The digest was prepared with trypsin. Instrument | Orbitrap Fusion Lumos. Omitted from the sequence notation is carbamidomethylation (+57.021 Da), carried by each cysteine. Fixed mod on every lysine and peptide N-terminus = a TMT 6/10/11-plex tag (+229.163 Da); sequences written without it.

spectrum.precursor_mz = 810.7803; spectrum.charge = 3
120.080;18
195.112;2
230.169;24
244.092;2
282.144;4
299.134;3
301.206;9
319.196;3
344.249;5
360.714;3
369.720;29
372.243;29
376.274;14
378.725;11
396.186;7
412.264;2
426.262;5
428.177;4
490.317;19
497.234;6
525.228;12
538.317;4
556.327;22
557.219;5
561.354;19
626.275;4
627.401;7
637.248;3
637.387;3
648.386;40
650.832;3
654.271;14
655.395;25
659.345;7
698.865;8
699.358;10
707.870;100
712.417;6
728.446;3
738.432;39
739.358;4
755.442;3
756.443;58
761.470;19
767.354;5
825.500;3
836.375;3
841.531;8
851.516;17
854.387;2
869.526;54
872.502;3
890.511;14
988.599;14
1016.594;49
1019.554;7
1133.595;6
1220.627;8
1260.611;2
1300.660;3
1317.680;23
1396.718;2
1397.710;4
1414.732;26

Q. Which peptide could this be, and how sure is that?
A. AAPSVTLFPPSNEELSANK
Reliability: very strong

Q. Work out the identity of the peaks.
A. immonium F (120.08), int(PP) (195.11), intact tag (230.17), int(NE) (244.09), int(PPS) (282.14), int(PSN) (299.13), b1+ (301.21), a2+ (344.25), b2+ (372.24), y1+ (376.27), int(PPSN) (396.19), int(PSNE) (428.18), y2+ (490.32), int(PPSNE) (525.23), b4-H2O+ (538.32), b4+ (556.33), int(PSNEE) (557.22), y3+ (561.35), a5+ (627.40), b5-H2O+ (637.39), y4+ (648.39), y10-NH3++ (650.83), int(PPSNEE) (654.27), b5+ (655.40), y10++ (659.35), y11-H2O++ (698.87), y11-NH3++ (699.36), y11++ (707.87), a6+ (728.45), b6-H2O+ (738.43), b6+ (756.44), y5+ (761.47), a7+ (841.53), b7-H2O+ (851.52), b7+ (869.53), y6-H2O+ (872.50), y6+ (890.51), a8+ (988.60), b8+ (1016.59), y7+ (1019.55), y8+ (1133.60), y9+ (1220.63), y10-NH3+ (1300.66), y10+ (1317.68), y11-H2O+ (1396.72), y11-NH3+ (1397.71), y11+ (1414.73)